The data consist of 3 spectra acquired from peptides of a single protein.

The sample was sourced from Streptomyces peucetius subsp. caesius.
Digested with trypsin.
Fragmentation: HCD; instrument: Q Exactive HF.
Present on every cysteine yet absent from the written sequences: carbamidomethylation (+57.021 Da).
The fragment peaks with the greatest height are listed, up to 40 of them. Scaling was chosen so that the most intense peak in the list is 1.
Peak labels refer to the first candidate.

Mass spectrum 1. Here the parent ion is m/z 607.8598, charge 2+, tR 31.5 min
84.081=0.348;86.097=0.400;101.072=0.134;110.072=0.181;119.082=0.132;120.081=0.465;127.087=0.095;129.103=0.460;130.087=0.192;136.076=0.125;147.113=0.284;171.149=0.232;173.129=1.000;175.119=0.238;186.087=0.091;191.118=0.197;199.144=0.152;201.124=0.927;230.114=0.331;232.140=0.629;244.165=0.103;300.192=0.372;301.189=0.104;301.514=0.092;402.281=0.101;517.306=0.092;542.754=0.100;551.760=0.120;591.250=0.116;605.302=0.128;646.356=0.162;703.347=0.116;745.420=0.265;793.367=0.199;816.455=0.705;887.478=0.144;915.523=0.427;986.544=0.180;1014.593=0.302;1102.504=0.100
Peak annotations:
y1: 147.113
y3: 402.281
y4: 517.306
y5: 646.356
y6: 745.420
y7: 816.455
y8: 915.523
y9: 1014.593
b2: 201.124
b3: 300.192
y1-H2O: 129.103
y1-NH3: 130.087
a2: 173.129
internal-VV-CO: 171.149
internal-VV: 199.144
K-NH3 immonium: 84.081
Sequence: TVVVAVEDRVK - high, 99%

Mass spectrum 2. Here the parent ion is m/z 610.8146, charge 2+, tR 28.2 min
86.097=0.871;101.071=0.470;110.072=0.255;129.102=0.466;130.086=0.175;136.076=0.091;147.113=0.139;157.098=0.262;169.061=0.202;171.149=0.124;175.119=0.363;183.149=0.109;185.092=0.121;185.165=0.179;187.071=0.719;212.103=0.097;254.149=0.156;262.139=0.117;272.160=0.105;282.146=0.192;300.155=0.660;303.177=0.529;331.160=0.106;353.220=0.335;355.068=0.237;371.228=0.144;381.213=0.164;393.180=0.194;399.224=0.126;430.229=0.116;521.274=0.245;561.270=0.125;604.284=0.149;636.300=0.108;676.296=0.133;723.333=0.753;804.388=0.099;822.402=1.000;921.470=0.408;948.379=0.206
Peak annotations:
y1: 147.113
y2: 262.139
y3: 393.180
y4: 521.274
y5: 636.300
y6: 723.333
y7: 822.402
y8: 921.470
b2: 187.071
b3: 300.155
b4: 399.224
y1-H2O: 129.102
y1-NH3: 130.086
y7-H2O: 804.388
b2-H2O: 169.061
b3-H2O: 282.146
b4-H2O: 381.213
a3: 272.160
a4: 371.228
internal-SDK: 331.160
internal-VSDK: 430.229
L/I immonium: 86.097
Sequence: EGLVVSDKMDK - high, 99%

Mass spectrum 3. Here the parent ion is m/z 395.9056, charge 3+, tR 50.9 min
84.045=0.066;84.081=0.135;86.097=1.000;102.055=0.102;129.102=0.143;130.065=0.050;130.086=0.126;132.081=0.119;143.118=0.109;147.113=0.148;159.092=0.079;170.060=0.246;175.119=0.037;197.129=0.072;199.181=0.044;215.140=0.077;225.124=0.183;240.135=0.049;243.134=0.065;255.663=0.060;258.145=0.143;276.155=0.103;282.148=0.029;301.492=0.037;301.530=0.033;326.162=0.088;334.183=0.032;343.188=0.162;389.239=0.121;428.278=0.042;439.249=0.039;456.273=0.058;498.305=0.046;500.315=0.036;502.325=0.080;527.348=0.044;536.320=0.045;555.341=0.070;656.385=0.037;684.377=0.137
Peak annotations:
y1: 147.113
y2: 276.155
y3: 389.239
y4: 502.325
y8^2: 500.315
b2: 343.188
b3: 456.273
b4: 555.341
b5: 684.377
y1-H2O: 129.102
y1-NH3: 130.086
y2-H2O: 258.145
y2-NH3^2: 130.065
b2-NH3: 326.162
b3-NH3: 439.249
b5-NH3^2: 334.183
a3: 428.278
a4: 527.348
a5: 656.385
internal-EI-CO: 215.140
internal-EI-H2O: 225.124
internal-EI: 243.134
internal-RIVE: 498.305
E-H2O immonium: 84.045
K-NH3 immonium: 84.081
L/I immonium: 86.097
E immonium: 102.055
W immonium: 159.092
Sequence: WRIVEILEK - high, 99%

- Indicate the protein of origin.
  Small ribosomal subunit protein uS17 (rpsQ, A0ABY6ID45).

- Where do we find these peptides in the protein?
  EGLVVSDKMDK (20-30), TVVVAVEDRVK (31-41), WRIVEILEK (84-92).

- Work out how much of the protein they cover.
  Residue count: 31 covered of 94 total (33%).